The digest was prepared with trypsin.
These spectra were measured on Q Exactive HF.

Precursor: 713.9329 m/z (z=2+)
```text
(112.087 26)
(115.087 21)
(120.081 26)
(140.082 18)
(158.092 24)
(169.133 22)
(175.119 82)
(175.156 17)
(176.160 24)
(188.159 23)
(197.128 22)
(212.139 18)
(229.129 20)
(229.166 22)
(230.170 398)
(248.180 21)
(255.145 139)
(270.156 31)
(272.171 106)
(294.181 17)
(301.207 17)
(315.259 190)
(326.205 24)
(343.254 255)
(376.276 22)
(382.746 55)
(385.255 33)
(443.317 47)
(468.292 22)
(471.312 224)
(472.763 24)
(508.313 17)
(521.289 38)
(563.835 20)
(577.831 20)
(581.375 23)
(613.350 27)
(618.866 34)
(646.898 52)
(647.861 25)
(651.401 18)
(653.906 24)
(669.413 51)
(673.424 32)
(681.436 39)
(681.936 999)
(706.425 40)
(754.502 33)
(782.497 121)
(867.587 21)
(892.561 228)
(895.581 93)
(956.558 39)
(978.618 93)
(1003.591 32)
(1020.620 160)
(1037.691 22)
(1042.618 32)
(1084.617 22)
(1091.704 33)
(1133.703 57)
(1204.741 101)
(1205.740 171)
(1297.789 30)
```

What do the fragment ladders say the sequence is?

From precursor m/z 713.9329 and charge 2+, the neutral mass comes to 1425.851 Da.

Reading from the C-terminal end, the y series starts at water plus a proton (19.018):
y1 175.119: +156.101 = R
y2 272.171: +97.052 = P
y3 385.255: +113.084 = L/I
y ion 956.558: +571.303 = a stretch that the mass alone does not identify
y ion 1084.617: +128.059 = Q
Spacing between the final y ion and MH+: 342.24 = L/I with the terminal +229.16

b ladder, starting at 1.007 for a proton, read from the N-terminus:
b1 343.254: +342.247 = L/I with the terminal +229.16
b2 471.312: +128.058 = Q
b4 669.413: +198.101 = a mass that would fit P + T
b5 782.497: +113.084 = L/I
b6 895.581: +113.084 = L/I
b7 1042.618: +147.037 = M(+15.99)
Difference between MH+ less water and the last b ion: 366.23 = a stretch that the mass alone does not identify

So far the sequence reads [TMT6plex]-LQ(198.101 Da)LLM[Oxidation]LPR, with masses in place of the unread parts. Any L could be I.

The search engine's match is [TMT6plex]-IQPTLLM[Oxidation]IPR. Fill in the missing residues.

Gap 198.101 -> PT (198.100)
Total: 1425.858 Da calculated, 1425.851 Da from the precursor.

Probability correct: 99%
Interpreted peaks: 175.119 = y1, 272.171 = y2, 385.255 = y3, 956.558 = y8, 1084.617 = y9, 343.254 = b1, 471.312 = b2, 669.413 = b4, 782.497 = b5, 895.581 = b6, 1042.618 = b7, 158.092 = y1-NH3, 255.145 = y2-NH3, 468.292 = y4-CH4SO, 581.375 = y5-CH4SO, 892.561 = y8-CH4SO, 1020.620 = y9-CH4SO, 651.401 = b4-H2O, 978.618 = b7-CH4SO, 1091.704 = b8-CH4SO, 315.259 = a1, 443.317 = a2, 754.502 = a5, 867.587 = a6, 681.936 = p-CH4SO++, 112.087 = imm(R-NH3), 230.170 = whole tag